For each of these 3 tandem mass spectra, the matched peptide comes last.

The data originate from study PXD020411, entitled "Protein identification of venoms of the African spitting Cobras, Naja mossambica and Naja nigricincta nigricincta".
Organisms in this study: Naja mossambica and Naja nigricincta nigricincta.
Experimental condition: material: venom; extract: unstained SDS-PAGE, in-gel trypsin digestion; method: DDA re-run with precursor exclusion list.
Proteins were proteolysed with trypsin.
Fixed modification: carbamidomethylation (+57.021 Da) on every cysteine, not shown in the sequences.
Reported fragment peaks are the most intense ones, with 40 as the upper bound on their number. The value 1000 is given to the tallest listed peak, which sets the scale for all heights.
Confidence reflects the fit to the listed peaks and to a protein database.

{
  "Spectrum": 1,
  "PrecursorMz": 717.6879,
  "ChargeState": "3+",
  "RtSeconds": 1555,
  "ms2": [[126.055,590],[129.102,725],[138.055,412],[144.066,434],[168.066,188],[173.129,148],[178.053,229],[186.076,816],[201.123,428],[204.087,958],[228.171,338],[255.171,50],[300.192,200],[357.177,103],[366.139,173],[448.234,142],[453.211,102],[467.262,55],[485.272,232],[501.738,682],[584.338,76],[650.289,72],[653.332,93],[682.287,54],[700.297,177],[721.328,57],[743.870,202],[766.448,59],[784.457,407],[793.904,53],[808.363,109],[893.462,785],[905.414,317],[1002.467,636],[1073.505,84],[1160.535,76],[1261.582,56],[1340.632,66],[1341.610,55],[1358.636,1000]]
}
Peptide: SLVKPTSAPPSASDCLR and O-linked sugar of composition HexNAc1Hex1 (+365.132 Da), position not fixed by the fragments
Est. probability: 0.90
Fragment annotation: y(3) +CLR (448.234), y(5) +SD (650.289), y(6) +A (721.328), y(7) +S (808.363), y(8) +P (905.414), y(8)++ (453.211), y(9) +P (1002.467), y(9)++ (501.738), y(10) +A (1073.505), y(11) +S (1160.535), y(12) +T (1261.582), y(13) +P (1358.636), y(14)++ +K (743.870), b(2) +SL (201.123), b(3) +V (300.192), b(8) (784.457), y(13)-H2O (1340.632), y(13)-NH3 (1341.610), b(8)-H2O (766.448), a(2) (173.129), HexNAc fragment (138.055), HexNAc fragment (144.066), HexNAc-2H2O (168.066), HexNAc-H2O (186.076), HexNAc (204.087), HexHexNAc (366.139), Y0++ (893.462), VK internal (228.171), PTSA internal (357.177)

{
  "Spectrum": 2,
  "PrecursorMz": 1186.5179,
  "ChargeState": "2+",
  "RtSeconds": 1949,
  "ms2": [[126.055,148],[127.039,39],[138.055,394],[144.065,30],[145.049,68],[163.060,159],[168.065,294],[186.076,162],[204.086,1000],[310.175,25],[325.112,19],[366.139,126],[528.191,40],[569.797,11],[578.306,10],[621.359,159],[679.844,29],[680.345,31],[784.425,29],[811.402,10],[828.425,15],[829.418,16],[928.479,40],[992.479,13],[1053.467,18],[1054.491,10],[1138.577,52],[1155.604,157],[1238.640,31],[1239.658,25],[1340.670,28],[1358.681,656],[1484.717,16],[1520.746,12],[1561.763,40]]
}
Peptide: IN(HexNAc2Hex5)GSYPTIYK
Est. probability: 0.90
Precursor mass error: +0.5 ppm
Share of listed intensity explained: 83%
Bond coverage: 4 of 9
Fragment annotation: y(2) +YK (310.175), y(5) +PTI (621.359), y(6) +Y (784.425), y(8) +GS (928.479), b(8)-H2O (828.425), b(8)-NH3 (829.418), b(9)-NH3 (992.479), HexNAc fragment (138.055), HexNAc fragment (144.065), HexNAc-2H2O (168.065), HexNAc-H2O (186.076), HexNAc (204.086), HexHexNAc (366.139), Hex2HexNAc (528.191), Y0++ (578.306), Y1++ (679.844), Y0 (1155.604), Y1 (1358.681), Y2 (1561.763), Y1++ isotope (680.345)

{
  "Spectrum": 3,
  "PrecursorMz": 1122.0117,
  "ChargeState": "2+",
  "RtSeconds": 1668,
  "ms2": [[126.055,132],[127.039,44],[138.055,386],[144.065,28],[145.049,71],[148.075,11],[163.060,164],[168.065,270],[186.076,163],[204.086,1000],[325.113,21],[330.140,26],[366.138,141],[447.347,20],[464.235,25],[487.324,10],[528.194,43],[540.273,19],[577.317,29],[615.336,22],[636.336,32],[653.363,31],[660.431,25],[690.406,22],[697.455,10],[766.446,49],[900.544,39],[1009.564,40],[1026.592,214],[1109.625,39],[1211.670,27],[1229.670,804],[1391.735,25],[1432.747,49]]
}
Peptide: ASGNPILLN(HexNAc2Hex5)K
Est. probability: 0.90
Precursor mass error: -0.4 ppm
Share of listed intensity explained: 82%
Bond coverage: 4 of 9
Fragment annotation: y(4) (487.324), y(6) +PI (697.455), b(4) (330.140), b(6) +PI (540.273), b(7) +L (653.363), b(8) +L (766.446), b(7)-NH3 (636.336), HexNAc fragment (138.055), HexNAc fragment (144.065), HexNAc-2H2O (168.065), HexNAc-H2O (186.076), HexNAc (204.086), HexHexNAc (366.138), Hex2HexNAc (528.194), Y1++ (615.336), Y0 (1026.592), Y1 (1229.670), Y2 (1432.747)